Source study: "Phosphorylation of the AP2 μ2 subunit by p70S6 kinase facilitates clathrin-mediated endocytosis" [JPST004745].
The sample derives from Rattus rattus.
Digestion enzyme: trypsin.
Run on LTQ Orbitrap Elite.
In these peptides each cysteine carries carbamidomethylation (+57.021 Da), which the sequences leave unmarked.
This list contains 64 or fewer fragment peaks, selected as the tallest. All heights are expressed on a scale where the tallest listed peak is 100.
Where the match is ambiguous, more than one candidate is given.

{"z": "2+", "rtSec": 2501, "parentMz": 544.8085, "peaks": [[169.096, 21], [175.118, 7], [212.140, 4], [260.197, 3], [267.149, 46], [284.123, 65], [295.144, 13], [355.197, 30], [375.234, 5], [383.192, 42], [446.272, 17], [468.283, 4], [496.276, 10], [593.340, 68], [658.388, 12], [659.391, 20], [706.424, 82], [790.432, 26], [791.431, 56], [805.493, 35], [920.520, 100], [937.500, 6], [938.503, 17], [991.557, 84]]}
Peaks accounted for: 169.096: b2, 175.118: y1, 284.123: b3, 355.197: a4, 375.234: y3, 383.192: b4, 446.272: y4, 468.283: a5, 496.276: b5, 593.340: y5, 706.424: y6, 805.493: y7, 920.520: y8, 991.557: y9
Candidate: PADVIFATVR
Chance of being right: 99%
Close rivals: -
Formula: C50H81N13O14; Backbone bonds with an ion: 8 of 9; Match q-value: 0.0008; Protein: DNA replication licensing factor MCM7 (Mcm7, A6KSS8); Residues: 657-666; Neutral mass: 1087.602 Da; Residues the ladder does not order: T8-V9